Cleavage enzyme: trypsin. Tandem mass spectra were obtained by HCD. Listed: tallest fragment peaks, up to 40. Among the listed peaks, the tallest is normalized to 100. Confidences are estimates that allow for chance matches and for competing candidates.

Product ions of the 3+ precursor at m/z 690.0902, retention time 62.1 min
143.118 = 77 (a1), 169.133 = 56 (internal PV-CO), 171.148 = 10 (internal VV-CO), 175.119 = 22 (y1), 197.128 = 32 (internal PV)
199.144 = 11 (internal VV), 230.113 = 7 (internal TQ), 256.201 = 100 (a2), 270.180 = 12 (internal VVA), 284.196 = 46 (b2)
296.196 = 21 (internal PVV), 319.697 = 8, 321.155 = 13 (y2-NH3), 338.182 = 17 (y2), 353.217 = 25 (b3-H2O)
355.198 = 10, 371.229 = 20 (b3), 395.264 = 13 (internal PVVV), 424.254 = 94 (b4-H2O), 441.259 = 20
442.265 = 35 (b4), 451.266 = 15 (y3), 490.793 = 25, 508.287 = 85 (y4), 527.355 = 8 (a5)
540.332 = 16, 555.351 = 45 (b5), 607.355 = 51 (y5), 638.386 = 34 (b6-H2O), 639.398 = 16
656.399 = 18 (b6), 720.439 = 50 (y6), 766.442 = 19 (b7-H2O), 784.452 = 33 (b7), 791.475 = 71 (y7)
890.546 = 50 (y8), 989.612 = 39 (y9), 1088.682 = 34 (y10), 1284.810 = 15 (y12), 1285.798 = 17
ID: (+57.02)-ILSAITQPVVVVAIVGLYR (favoured, 70%)